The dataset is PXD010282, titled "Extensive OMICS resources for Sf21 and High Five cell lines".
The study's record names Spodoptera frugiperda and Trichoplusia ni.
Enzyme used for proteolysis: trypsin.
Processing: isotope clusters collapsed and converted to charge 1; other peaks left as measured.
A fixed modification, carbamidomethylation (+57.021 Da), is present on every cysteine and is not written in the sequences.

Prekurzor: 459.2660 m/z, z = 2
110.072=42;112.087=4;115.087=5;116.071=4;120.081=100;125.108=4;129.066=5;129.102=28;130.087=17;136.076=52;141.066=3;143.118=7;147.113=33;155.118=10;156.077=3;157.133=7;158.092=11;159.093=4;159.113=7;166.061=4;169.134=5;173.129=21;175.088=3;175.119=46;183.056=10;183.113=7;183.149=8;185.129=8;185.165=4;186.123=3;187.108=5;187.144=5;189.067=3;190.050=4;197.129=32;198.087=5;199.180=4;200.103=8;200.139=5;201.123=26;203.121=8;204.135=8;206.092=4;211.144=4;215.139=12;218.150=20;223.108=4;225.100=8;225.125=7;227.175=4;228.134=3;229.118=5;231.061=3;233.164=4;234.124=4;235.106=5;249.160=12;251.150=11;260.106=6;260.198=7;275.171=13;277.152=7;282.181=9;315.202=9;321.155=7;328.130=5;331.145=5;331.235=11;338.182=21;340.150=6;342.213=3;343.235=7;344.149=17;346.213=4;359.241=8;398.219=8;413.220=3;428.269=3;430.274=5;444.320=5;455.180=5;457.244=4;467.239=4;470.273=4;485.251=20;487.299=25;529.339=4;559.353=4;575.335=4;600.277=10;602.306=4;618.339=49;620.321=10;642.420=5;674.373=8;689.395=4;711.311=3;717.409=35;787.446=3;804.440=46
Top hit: LSVMQALR - high, 99%
PTMs: none
Molecular formula: C39H72N12O11S
Monoisotopic mass: 916.5164 Da
Explained intensity: 27%
Bond coverage: 6 of 7
Observed mass: 916.517 Da
Stretches of unproven order: A6-L7
Peak assignments:
175.119	y1 +R
359.241	y3 +AL
487.299	y4 +Q
618.339	y5 +M
717.409	y6 +V
804.440	y7 +S
201.123	b2 +LS
158.092	y1-NH3
342.213	y3-NH3
470.273	y4-NH3
183.113	b2-H2O
282.181	b3-H2O
413.220	b4-H2O
173.129	a2
331.145	internal MQA
112.087	imm. R-NH3